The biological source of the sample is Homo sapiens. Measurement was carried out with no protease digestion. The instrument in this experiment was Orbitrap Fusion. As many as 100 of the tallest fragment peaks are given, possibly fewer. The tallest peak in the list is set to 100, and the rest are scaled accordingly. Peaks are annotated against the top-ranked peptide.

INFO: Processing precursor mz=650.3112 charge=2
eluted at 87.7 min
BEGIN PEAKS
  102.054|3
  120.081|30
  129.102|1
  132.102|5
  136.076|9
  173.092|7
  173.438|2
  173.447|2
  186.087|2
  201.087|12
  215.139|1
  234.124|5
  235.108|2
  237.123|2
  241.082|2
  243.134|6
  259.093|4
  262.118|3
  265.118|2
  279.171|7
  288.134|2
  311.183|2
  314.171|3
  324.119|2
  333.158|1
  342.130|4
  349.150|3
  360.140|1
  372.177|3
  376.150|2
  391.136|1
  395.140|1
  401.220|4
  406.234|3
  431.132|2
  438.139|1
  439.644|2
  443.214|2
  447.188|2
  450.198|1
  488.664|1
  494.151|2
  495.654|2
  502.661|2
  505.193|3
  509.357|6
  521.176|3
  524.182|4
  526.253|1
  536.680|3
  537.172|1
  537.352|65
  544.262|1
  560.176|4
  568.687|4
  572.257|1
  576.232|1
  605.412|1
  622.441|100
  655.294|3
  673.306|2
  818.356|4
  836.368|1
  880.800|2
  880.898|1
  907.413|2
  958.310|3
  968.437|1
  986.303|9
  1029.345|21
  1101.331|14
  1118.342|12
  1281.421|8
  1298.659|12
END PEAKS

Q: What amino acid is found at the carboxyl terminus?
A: The residue is leucine or isoleucine (L/I).

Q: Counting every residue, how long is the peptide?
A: 11 residues.

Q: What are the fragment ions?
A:
* 132.10 = y1 +I
* 279.17 = y2 +F
* 201.09 = b2 +AE
* 314.17 = b3 +I
* 443.21 = b4 +E
* 572.26 = b5 +E
* 673.31 = b6 +T
* 836.37 = b7 +Y
* 907.41 = b8 +A
* 968.44 = y8-H2O
* 655.29 = b6-H2O
* 818.36 = b7-H2O
* 173.09 = a2
* 544.26 = a5
* 102.05 = imm E
* 120.08 = imm F
* 136.08 = imm Y

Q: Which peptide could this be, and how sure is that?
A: AEIEETYANFI 99%

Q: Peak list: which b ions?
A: b2, b3, b4, b5, b6, b7 and b8.

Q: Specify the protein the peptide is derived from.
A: Atlastin-2 (ATL2, Q8NHH9), residues 450 to 460.